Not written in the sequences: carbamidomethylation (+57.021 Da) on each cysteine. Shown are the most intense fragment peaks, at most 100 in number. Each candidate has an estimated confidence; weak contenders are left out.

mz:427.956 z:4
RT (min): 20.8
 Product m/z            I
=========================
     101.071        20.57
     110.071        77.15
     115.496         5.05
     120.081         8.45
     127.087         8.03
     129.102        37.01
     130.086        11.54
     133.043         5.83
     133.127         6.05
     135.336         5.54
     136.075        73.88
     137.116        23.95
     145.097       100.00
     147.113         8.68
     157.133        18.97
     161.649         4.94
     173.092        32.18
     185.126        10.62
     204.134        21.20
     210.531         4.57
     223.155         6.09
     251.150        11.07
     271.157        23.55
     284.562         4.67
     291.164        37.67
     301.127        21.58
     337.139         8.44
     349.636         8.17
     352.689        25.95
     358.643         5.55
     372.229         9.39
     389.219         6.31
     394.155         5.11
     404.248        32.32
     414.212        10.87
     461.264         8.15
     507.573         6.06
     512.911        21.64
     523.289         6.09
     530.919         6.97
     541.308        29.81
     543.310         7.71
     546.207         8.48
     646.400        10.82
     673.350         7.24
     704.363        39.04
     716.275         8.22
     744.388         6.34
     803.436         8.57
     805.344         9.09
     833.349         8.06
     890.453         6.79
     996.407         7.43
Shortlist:
- TACRDNTSVYHISGK (confidence 99%)
PTMs: only the fixed ones
Monoisotopic mass: 1707.7999 Da
From protein: Structural maintenance of chromosomes protein 4 (SMC4, Q9NTJ3)
Observed mass: 1707.795 Da
Annotation:
| m/z | ion |
|---|---|
| 110.071 | H immonium |
| 129.102 | y1-H2O |
| 130.086 | y1-NH3 |
| 133.043 | C(cam) immonium |
| 136.075 | Y immonium |
| 145.097 | a2 |
| 147.113 | y1 |
| 173.092 | b2 |
| 204.134 | y2 |
| 223.155 | HI-CO internal |
| 251.150 | HI internal |
| 271.157 | y5 2+ |
| 291.164 | y3 |
| 301.127 | YH internal |
| 352.689 | y6 2+ |
| 404.248 | y4 |
| 414.212 | YHI internal |
| 512.911 | y13 3+ |
| 541.308 | y5 |
| 546.207 | CRDN internal |
| 704.363 | y6 |
| 803.436 | y7 |

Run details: Sample species: Homo sapiens. The sample: extract: whole proteome; method: triplex SILAC (light/medium/heavy), basic reversed-phase fractionation, Q Exactive; silac mix: light lenalidomide 1 uM, medium lenalidomide 10 uM, heavy DMSO; fraction: 17. The proteins were cleaved with trypsin. Fragmentation used: HCD.